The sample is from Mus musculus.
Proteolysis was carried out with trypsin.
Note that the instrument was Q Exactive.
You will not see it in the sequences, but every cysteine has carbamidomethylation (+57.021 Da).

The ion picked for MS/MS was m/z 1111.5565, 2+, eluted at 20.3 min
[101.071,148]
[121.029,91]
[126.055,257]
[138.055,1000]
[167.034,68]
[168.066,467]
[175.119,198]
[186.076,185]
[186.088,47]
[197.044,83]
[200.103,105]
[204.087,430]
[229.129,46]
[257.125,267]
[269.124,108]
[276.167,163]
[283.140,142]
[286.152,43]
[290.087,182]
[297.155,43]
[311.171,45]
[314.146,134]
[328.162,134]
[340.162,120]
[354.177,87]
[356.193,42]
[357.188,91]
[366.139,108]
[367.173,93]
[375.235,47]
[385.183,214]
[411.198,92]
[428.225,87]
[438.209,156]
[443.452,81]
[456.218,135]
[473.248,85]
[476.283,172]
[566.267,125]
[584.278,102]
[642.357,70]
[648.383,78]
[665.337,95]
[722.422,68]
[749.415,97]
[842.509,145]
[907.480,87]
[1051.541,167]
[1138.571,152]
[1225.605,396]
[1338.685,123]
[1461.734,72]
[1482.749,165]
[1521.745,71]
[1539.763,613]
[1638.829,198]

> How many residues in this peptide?
Residue count: 26.

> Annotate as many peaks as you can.
175.119 y1, 276.167 y2, 375.235 y3, 476.283 y4, 749.415 y7, 907.480 y9, 1051.541 y11, 1138.571 y12, 1225.605 y13, 1338.685 y14, 1482.749 y16, 1539.763 y17, 1638.829 y18, 200.103 b3, 257.125 b4, 328.162 b5, 385.183 b6, 456.218 b7, 584.278 b8, 1521.745 y17-H2O, 367.173 b6-H2O, 438.209 b7-H2O, 566.267 b8-H2O, 665.337 b9-H2O, 229.129 a4, 357.188 a6, 428.225 a7, 186.088 int. AGG, 356.193 int. GAQV, 101.071 immonium Q

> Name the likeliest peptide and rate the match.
{"AAGGAGAQVGGSISSGSSASSVTVTR": 0.99}

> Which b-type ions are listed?
b3, b4, b5, b6, b7 and b8.